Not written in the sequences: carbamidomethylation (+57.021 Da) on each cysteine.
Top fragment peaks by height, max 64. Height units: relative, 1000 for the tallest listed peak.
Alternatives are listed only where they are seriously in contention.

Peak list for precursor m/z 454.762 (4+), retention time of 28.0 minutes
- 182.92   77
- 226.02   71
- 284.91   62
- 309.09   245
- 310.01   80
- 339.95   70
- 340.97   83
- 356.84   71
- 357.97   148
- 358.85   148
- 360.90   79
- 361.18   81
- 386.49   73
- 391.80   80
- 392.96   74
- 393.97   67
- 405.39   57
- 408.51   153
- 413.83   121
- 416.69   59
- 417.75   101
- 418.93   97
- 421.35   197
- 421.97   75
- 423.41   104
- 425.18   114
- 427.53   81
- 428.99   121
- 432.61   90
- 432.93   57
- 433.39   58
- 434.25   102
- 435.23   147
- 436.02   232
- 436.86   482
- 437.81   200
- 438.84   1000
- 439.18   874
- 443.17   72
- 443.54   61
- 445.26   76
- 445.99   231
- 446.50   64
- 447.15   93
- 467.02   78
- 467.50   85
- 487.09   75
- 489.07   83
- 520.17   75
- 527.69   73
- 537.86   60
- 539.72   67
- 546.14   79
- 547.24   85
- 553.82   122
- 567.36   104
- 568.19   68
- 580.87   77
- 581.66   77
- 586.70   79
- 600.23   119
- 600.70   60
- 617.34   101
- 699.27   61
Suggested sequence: NREM(+15.99)PVKVTKPVFVR (99%)
Chemical formula: C81H138N24O21S; Monoisotopic mass: 1815.0189 Da; Explained intensity: 6%; Backbone bonds with an ion: 3 of 14; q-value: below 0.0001; Species: Escherichia coli; Precursor neutral mass: 1815.019 Da
Peak identities: y3 at 421.35 | y5 at 617.34 | b4 at 547.24 | b10^2 or y5-NH3 at 600.23

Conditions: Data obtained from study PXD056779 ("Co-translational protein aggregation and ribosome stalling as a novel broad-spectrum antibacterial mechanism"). The sample was obtained from Escherichia coli. The sample: material: cells. The peptides come from proteins digested with trypsin. Instrument: LTQ Orbitrap Elite. MS2 resolution: low (0.5 m/z tolerance).